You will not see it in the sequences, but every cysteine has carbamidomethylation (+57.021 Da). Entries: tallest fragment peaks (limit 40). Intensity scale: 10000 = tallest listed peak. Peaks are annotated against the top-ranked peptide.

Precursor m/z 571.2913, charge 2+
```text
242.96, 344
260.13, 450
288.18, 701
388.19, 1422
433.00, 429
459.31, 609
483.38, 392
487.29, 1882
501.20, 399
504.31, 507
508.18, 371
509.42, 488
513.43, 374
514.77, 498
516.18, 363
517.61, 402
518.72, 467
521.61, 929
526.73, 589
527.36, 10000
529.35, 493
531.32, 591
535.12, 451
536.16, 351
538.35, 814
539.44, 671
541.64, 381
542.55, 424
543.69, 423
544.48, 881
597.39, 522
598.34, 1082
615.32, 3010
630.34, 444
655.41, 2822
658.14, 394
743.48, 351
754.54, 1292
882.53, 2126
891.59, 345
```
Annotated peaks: 260.13: b2, 388.19: b3, 459.31: a4, 487.29: b4, 509.42: y5-H2O, 521.61: y9^2, 527.36: y5, 597.39: b5-H2O, 598.34: b5-NH3, 615.32: b5, 655.41: y6, 754.54: y7, 882.53: y8
Interpretation: VCQVQPPSAR
Chance of being right: 99%
Mods: only the fixed ones
Mass error: -2.6 ppm
Neutral mass: 1140.568 Da
Order taken from the database: P6-R10

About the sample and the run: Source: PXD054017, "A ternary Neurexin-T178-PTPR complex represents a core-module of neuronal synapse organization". Organisms in this study: Mus musculus and Rattus norvegicus. Sample details: material: brain membrane fraction; treatment: affinity purification with anti-TAFA2; method: Orbitrap Elite, CID top10. Digestion enzyme: trypsin. Fragmentation used: CID. Fragment m/z values are accurate only to about 0.5.